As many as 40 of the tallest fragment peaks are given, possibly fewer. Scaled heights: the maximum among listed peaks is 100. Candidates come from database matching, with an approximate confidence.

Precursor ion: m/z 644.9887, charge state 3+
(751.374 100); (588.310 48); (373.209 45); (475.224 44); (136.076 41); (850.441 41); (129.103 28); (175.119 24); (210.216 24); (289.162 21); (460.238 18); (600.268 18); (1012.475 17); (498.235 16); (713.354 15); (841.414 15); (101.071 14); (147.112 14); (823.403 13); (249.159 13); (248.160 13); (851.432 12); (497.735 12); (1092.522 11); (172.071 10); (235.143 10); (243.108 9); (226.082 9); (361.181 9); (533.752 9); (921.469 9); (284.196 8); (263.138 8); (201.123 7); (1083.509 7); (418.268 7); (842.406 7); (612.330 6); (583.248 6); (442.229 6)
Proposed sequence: QAREDIQNGAVYINGER - 99%
Mods: none
Mass error: -0.4 ppm
Bonds covered: 10 of 16
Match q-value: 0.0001
Protein's organism: Bacillus subtilis
Order taken from the database: Q1-D5, N8-G9, G15-E16
Fragment assignments: 175.119 [y1] | 361.181 [y3] | 475.224 [y4] | 588.310 [y5] | 751.374 [y6] | 850.441 [y7] | 921.469 [y8] | 1092.522 [y10] | 600.268 [b5] | 713.354 [b6] | 841.414 [b7] | 1012.475 [b9] | 1083.509 [b10] | 583.248 [b5-NH3] | 823.403 [b7-H2O] | 497.735 [b9-H2O²⁺] | 498.235 [b9-NH3²⁺] | 533.752 [b10-NH3²⁺] | 101.071 [a1] | 172.071 [int(NG)] | 235.143 [int(VY-CO)] | 243.108 [int(QN)] | 263.138 [int(VY)] | 136.076 [immonium Y]

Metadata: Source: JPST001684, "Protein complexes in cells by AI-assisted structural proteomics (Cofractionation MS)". The sample was sourced from Bacillus subtilis subsp. subtilis str. 168. Conditions of this sample: strain: 168. The proteins were cleaved with trypsin. Mass spectrometer used: Q Exactive.